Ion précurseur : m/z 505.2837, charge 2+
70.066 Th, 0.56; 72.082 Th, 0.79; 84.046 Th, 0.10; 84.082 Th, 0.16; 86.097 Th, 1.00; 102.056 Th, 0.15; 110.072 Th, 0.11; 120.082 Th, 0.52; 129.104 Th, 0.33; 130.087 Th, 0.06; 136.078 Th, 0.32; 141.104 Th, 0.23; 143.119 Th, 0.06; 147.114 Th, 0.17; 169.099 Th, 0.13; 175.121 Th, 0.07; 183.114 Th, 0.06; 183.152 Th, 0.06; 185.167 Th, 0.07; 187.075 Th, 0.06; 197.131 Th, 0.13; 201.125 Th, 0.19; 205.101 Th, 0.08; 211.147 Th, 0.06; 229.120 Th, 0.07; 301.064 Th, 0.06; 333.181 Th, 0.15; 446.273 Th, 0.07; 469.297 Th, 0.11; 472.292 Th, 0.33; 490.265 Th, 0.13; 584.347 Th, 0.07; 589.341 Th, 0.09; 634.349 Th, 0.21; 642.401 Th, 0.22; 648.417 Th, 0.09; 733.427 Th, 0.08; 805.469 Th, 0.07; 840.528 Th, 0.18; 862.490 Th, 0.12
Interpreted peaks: y1 at 175.12 | y4 at 472.29 | y6 at 642.40 | y7 at 805.47 | y8 at 862.49 | b2 at 205.10 | int(IS-18) at 183.11 | int(LP-28) at 183.15 | int(IS) at 201.13 | int(LP) at 211.15 | immonium P at 70.07 | immonium L/I at 86.10 | immonium F at 120.08 | immonium Y at 136.08
First choice: FGYGLPISR
Est. probability: 85%
Modifications: none | Chemical formula: C48H72N12O12 | Theoretical neutral mass: 1008.5393 Da | Mass error: +13.4 ppm | Backbone bonds with an ion: 5 of 8 | Precursor neutral mass: 1008.553 Da | Order taken from the database: G4-L5, P6-S8

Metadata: organism=Homo sapiens. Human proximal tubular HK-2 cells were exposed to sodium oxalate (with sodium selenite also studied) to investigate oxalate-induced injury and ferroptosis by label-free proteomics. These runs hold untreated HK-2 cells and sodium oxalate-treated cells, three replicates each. Protein digestion was performed with trypsin. The measurements used Q Exactive as the mass spectrometer and HCD for fragmentation.